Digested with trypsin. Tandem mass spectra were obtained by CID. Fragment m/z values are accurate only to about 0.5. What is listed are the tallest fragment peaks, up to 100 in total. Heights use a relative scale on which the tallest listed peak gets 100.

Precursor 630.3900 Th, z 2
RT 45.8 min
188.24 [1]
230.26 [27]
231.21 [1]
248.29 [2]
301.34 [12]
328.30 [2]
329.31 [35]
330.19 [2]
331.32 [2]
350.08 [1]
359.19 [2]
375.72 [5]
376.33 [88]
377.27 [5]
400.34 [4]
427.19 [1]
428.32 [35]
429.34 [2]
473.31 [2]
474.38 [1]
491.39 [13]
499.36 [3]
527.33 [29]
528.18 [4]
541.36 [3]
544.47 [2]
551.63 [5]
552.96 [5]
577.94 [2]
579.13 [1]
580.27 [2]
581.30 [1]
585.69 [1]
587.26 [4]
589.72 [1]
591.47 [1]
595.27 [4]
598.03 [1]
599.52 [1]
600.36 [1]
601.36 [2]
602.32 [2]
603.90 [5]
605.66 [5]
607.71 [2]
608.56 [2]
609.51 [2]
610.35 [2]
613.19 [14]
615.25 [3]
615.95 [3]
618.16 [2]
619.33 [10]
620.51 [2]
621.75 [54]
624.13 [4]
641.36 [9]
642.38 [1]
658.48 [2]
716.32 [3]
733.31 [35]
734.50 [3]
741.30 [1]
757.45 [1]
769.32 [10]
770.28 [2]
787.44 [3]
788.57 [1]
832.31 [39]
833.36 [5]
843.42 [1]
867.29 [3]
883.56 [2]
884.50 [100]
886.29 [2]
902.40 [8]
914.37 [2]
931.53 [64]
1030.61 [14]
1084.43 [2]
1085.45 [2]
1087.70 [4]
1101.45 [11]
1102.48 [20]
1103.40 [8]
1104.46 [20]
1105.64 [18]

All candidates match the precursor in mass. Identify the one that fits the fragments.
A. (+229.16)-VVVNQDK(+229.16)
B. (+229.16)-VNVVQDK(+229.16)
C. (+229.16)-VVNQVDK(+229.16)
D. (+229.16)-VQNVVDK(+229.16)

Final answer: A, (+229.16)-VVVNQDK(+229.16). b and y ions matched: 12 for A, 8 for B, 8 for C and 6 for D.

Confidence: firm
Peak annotations:
mz,ion
376.33,y1
491.39,y2
619.33,y3
733.31,y4
832.31,y5
931.53,y6
329.31,b1
428.32,b2
527.33,b3
641.36,b4
769.32,b5
884.50,b6
359.19,y1-NH3
716.32,y4-NH3
301.34,a1
400.34,a2
499.36,a3
621.75,p-H2O²⁺
377.27,y1 iso1
429.34,b2 iso1
528.18,b3 iso1
620.51,y3 iso1
642.38,b4 iso1
734.50,y4 iso1
770.28,b5 iso1
833.36,y5 iso1